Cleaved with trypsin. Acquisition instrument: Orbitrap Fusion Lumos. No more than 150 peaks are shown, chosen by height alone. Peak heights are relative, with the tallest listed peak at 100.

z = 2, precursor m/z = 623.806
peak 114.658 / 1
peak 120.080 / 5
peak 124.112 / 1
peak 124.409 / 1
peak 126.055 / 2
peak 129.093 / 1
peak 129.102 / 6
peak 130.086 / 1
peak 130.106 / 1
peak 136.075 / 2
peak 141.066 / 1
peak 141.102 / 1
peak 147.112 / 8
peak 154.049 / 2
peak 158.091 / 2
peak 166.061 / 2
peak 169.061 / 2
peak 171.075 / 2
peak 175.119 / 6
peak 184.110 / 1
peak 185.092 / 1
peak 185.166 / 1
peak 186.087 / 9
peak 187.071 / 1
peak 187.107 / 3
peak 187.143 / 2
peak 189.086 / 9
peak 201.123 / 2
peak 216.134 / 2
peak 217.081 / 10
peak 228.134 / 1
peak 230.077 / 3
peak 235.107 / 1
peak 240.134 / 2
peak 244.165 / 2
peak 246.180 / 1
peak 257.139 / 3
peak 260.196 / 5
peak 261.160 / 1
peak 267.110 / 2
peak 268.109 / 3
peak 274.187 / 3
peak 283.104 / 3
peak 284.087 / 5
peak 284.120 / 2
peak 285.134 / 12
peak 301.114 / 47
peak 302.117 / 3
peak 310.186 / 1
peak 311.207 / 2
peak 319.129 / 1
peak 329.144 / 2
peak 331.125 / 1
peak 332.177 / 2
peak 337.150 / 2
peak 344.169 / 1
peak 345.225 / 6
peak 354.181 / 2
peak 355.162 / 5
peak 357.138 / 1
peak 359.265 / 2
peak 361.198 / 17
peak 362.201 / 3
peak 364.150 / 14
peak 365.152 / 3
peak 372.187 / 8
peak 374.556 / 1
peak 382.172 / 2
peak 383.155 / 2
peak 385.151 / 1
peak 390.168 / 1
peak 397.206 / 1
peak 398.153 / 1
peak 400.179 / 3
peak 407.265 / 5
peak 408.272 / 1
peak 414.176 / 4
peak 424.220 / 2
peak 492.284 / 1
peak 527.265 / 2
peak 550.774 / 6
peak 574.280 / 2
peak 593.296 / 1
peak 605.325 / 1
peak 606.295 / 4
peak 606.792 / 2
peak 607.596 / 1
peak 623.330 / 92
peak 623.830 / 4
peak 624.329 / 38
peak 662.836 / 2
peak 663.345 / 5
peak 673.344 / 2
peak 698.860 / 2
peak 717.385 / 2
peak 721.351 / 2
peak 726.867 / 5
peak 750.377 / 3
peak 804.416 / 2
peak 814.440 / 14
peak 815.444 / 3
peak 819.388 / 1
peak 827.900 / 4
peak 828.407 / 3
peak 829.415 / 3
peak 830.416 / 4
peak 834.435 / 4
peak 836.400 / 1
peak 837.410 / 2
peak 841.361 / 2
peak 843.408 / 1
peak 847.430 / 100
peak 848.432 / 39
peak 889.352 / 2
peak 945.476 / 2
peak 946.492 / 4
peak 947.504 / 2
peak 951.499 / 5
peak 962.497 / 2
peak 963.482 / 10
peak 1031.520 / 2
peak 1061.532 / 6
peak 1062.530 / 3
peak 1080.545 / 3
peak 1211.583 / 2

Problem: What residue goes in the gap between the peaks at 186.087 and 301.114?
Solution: Gap of 115.027 observed, consistent with residue mass 115.027 for aspartate (D).

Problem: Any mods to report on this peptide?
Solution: None.

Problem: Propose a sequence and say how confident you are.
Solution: ANDVPSPYEVR (very high)

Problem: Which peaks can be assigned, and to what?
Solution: 847.43 [y7], 301.11 [b3], 848.43 [y7 M+1], 186.09 [b2], 372.19 [a4], 175.12 [y1], 1061.53 [y9], 663.35 [y5], 284.09 [b3-NH3], 946.49 [y8], 302.12 [b3 M+1], 230.08 [int(ND)], 750.38 [y6], 274.19 [y2], 1062.53 [y9 M+1], 400.18 [b4], 283.10 [b3-H2O], 424.22 [y7²⁺], 169.06 [b2-NH3], 136.08 [imm Y], 329.14 [int(NDV)], 947.50 [y8 M+1], 332.18 [y5²⁺], 382.17 [b4-H2O], 158.09 [a2], 383.16 [b4-NH3], 185.09 [int(PS)], 390.17 [int(PYE)]